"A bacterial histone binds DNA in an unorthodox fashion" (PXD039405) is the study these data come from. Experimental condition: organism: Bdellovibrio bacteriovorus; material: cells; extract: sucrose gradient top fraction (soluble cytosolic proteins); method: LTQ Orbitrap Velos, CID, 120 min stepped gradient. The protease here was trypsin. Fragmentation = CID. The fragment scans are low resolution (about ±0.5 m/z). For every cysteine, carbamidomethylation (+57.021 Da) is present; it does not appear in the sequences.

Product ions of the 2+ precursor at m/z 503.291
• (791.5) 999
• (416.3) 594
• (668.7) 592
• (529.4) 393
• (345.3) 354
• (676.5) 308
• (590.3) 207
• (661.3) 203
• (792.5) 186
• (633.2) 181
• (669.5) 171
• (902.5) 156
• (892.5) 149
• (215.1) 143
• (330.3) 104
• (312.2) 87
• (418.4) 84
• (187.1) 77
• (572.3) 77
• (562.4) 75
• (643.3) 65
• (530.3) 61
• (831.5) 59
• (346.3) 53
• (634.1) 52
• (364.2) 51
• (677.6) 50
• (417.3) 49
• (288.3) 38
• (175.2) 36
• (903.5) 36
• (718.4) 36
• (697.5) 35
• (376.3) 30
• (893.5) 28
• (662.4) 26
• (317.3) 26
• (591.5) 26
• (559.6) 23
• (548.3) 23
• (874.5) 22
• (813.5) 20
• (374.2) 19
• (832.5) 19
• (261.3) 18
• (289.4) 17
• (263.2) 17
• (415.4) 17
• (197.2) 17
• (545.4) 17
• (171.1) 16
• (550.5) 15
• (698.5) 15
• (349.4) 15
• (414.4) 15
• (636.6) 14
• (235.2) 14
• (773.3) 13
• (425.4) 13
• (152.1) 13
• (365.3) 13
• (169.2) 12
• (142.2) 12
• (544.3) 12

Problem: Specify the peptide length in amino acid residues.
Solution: It has 9 residues.

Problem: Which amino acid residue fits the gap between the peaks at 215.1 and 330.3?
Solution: The two peaks differ by 115.2; this matches aspartate (D), residue mass 115.0.

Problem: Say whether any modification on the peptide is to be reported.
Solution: No reportable modification.

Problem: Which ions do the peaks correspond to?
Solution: 175.2 (y(1)), 187.1 (a(2)), 215.1 (b(2)), 288.3 (y(2)), 312.2 (b(3)-18), 330.3 (b(3)), 345.3 (y(3)), 416.3 (y(4)), 417.3 (y(4)+i), 529.4 (y(5)), 530.3 (y(5)+i), 562.4 (a(5)), 572.3 (b(5)-18), 590.3 (b(5)), 591.5 (b(5)+i), 643.3 (b(6)-18), 661.3 (b(6)), 662.4 (b(6)+i), 676.5 (y(6)), 677.6 (y(6)+i), 718.4 (b(7)), 791.5 (y(7)), 792.5 (y(7)+i), 831.5 (b(8)), 832.5 (b(8)+i), 874.5 (y(8)-18), 892.5 (y(8)), 893.5 (y(8)+i)

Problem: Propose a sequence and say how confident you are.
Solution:
1. LTDFLAGIR [very strong, 99%]